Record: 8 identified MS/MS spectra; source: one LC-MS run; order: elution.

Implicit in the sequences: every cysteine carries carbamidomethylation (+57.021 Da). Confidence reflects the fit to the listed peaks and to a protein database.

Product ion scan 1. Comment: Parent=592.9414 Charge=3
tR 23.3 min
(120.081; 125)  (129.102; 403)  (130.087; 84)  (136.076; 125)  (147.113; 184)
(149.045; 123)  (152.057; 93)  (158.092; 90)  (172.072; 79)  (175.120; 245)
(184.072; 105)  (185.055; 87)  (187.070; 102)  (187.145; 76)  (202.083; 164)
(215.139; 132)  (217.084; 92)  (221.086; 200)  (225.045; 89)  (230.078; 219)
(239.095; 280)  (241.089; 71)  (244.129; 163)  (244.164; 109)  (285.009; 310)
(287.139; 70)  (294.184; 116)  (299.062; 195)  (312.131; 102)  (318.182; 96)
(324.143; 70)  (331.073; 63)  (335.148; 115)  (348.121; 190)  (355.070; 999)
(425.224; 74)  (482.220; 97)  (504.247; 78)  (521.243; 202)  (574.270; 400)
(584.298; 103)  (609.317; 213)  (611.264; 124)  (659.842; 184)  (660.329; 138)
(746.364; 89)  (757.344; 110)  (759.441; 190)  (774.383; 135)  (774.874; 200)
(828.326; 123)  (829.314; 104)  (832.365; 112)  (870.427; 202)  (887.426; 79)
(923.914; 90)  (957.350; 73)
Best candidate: NDGGDTPLHLACAHGNK
Conf.: very high
Modified residues: only the fixed ones
Peak annotations: y1 +K 147.11, y3 +GN 318.18, y7 757.34, y8 +L 870.43, y9++ +H 504.25, y11++ +PL 609.32, y12++ +T 659.84, y15++ +GGD 774.38, b2 +ND 230.08, y1-H2O 129.10, y1-NH3 130.09, y2-NH3 244.13, y6-NH3++ 335.15, a2 202.08, int HLAC 482.22

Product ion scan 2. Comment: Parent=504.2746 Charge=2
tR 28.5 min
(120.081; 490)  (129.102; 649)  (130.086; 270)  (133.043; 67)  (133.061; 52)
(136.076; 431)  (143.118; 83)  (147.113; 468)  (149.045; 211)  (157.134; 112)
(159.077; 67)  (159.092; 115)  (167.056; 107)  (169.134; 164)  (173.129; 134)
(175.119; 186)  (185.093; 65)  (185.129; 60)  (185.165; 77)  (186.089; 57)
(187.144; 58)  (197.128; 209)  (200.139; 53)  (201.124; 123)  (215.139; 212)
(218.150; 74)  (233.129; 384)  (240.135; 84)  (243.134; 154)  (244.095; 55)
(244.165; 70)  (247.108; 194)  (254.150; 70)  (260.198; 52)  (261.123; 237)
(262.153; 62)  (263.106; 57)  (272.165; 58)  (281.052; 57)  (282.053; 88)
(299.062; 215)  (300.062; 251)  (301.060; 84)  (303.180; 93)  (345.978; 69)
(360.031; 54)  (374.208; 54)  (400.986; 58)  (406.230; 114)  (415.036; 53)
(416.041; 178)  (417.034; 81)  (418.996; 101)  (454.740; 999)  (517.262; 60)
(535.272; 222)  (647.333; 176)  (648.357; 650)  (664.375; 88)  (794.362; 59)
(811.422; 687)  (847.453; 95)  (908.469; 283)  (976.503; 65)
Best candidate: VPYIETSAK
Conf.: very high
Modified residues: none
Peak annotations: y1 +K 147.11, y2 +A 218.15, y4 +TS 406.23, y5 +E 535.27, y6 +I 648.36, y7 +Y 811.42, y8 +P 908.47, y8++ 454.74, b2 +VP 197.13, y1-H2O 129.10, y1-NH3 130.09, y2-H2O 200.14, y2-NH3 201.12, y5-H2O 517.26, a2 169.13, int SA 159.08, int IE-CO 215.14, int PY-CO 233.13, int IE 243.13, int PY 261.12, int PYI 374.21, imm. Y 136.08

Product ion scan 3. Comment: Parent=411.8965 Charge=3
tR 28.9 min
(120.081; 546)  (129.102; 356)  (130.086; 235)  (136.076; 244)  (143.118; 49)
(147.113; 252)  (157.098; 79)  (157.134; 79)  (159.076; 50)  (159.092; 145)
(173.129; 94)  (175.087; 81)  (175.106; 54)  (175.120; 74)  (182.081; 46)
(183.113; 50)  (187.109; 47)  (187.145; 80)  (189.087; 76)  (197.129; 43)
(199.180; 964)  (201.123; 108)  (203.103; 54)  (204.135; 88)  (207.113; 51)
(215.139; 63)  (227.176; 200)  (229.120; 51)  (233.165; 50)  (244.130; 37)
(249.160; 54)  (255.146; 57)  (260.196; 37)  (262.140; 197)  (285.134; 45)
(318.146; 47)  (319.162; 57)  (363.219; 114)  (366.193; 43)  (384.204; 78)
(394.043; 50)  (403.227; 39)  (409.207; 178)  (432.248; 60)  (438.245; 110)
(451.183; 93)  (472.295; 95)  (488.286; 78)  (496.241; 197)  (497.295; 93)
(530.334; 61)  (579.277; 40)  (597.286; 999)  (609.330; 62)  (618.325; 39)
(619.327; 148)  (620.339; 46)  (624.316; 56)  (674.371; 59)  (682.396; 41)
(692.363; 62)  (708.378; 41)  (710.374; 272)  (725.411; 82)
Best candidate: HFVLLDAPGHK
Conf.: very high
Modified residues: none
Peak annotations: y1 +K 147.11, y4 +PGH 438.25, y5++ +A 255.15, y6 +D 624.32, b2 +HF 285.13, b3 +V 384.20, b4 +L 497.30, b6 +LD 725.41, y1-H2O 129.10, y1-NH3 130.09, b3-H2O 366.19, imm. F 120.08

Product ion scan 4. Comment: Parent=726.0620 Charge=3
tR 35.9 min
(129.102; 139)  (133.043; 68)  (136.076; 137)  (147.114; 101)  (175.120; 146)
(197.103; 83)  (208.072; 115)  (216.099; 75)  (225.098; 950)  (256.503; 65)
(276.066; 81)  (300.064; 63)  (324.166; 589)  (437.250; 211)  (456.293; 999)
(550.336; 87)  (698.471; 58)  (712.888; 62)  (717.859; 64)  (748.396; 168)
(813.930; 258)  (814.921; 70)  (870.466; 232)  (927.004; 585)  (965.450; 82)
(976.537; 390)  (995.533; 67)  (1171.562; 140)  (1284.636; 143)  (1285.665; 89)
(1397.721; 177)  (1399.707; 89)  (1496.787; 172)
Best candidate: SHVIIMAATNRPNSIDPALR
Conf.: high
Modified residues: none
Peak annotations: y1 +R 175.12, y4 +PAL 456.29, y13++ 712.89, y14++ +A 748.40, y15++ +M 813.93, y16++ +I 870.47, y17++ +I 927.00, y18++ +V 976.54, b2 +SH 225.10, b3 +V 324.17, b4 +I 437.25, b5 +I 550.34, a2 197.10, int TN 216.10

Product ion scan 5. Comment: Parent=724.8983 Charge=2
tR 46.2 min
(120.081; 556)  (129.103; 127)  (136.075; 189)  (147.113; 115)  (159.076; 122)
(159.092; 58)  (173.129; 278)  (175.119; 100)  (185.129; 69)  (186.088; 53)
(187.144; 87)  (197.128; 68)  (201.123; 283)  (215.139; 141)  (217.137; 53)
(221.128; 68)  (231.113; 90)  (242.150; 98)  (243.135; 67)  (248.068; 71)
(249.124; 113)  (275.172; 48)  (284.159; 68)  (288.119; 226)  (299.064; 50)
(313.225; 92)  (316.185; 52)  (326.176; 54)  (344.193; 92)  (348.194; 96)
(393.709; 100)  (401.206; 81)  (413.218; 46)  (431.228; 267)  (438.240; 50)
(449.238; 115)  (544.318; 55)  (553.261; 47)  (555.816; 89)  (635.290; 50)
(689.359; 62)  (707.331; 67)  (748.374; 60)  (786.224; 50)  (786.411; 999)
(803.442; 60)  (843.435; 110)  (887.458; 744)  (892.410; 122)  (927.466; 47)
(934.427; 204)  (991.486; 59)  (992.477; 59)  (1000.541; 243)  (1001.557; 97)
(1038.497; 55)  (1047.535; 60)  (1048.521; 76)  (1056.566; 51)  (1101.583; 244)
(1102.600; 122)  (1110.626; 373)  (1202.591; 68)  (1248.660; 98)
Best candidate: SIFTITPGSEQIR
Conf.: very high
Modified residues: none
Peak annotations: y1 +R 175.12, y6 689.36, y7 +P 786.41, y7++ 393.71, y8 +T 887.46, y9 +I 1000.54, y10 +T 1101.58, y11 +F 1248.66, b2 +SI 201.12, b3 +F 348.19, b4 +T 449.24, b4-H2O 431.23, b5-H2O 544.32, a2 173.13, int TI-CO 187.14, int TI-H2O 197.13, int TI 215.14, int FT-CO 221.13, int FT-H2O 231.11, int QI 242.15, int FT 249.12, int TIT 316.19, imm. F 120.08

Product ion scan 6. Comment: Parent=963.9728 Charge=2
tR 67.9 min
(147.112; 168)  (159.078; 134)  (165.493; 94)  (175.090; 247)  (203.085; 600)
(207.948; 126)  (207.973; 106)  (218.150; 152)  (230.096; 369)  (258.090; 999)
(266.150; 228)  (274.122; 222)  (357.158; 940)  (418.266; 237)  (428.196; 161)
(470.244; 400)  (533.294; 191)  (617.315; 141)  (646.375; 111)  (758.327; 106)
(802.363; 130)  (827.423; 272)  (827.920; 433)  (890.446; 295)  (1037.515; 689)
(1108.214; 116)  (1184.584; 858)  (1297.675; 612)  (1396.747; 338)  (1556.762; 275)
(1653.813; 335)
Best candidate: MAAPCVLFFDELDSIAK
Conf.: very high
Modified residues: only the fixed ones
Peak annotations: y1 +K 147.11, y2 +A 218.15, y4 +SI 418.27, y5 +D 533.29, y6 +L 646.38, y8 +DE 890.45, y10 +FF 1184.58, y11 +L 1297.68, y12 +V 1396.75, y13 +C 1556.76, y14 +P 1653.81, y14++ 827.42, b2 +MA 203.09, b3 +A 274.12, a2 175.09, int PC-CO 230.10, int PC 258.09, int PCV 357.16, int APCV 428.20, int PCVL 470.24, int PCVLF 617.32, y14++ isotope 827.92

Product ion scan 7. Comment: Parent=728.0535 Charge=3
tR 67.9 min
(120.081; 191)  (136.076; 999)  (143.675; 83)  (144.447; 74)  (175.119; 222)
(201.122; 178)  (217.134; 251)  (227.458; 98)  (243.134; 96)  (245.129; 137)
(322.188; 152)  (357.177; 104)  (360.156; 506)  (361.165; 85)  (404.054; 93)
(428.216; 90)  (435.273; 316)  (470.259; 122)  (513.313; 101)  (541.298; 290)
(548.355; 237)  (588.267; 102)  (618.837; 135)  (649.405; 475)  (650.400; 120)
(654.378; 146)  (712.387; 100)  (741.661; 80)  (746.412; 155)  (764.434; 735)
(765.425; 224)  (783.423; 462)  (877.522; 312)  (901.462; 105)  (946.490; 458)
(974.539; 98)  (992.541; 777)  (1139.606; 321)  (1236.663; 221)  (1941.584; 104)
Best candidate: APTTGIIEYPFDLDTIIFR
Conf.: very high
Modified residues: none
Peak annotations: y1 +R 175.12, y2 +F 322.19, y3 +I 435.27, y4 +I 548.36, y5 +T 649.41, y6 +D 764.43, y7 +L 877.52, y8 +D 992.54, y9 +F 1139.61, y10 +P 1236.66, y10++ 618.84, b5 428.22, b6 +I 541.30, b7 +I 654.38, b8 +E 783.42, b9 +Y 946.49, y6-H2O 746.41, y8-H2O 974.54, b8-H2O 765.43, int PF-CO 217.13, int IE 243.13, int PF 245.13, int PTTG 357.18, int PFD 360.16, int PTTGI 470.26, int PFDLD 588.27, imm. F 120.08, imm. Y 136.08

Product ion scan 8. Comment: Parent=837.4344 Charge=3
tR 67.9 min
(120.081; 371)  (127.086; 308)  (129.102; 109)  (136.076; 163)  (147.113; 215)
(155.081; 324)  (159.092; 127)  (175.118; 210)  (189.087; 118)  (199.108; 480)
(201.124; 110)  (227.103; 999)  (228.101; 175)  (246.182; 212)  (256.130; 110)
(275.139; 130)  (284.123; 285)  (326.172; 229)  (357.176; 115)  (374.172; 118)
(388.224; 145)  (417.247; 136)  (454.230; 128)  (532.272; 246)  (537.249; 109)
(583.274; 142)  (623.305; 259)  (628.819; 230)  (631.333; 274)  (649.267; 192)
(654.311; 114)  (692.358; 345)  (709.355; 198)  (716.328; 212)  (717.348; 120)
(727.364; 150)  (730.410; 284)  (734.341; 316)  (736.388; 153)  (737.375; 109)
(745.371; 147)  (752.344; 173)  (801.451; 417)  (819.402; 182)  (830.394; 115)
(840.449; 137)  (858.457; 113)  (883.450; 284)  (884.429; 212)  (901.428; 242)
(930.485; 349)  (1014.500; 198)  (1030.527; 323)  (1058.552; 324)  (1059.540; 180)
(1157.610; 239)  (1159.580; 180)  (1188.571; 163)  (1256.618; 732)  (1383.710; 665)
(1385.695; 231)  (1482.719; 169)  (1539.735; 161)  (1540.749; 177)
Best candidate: STGIADTVLIGPEPEFFLFDDVK
Conf.: very high
Modified residues: none
Peak annotations: y1 +K 147.11, y2 +V 246.18, y5 +FDD 623.31, y6 +L 736.39, y7 +F 883.45, y8 +F 1030.53, y9 +E 1159.58, y10 +P 1256.62, y10++ 628.82, y12 +PE 1482.72, y13 +G 1539.74, b2 +ST 189.09, b8 745.37, b9 +L 858.46, y1-H2O 129.10, b3-H2O 228.10, b8-H2O 727.36, b9-H2O 840.45, int GPE 284.12, int GIAD 357.18, int PEF 374.17, imm. F 120.08, y13 isotope 1540.75

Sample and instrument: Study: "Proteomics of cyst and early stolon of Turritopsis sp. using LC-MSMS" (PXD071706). Sample details: organism: Turritopsis sp; material: early stolon; treatment: mechanical injury. The protease used was trypsin. MS instrument: LTQ Orbitrap | fragmentation: HCD.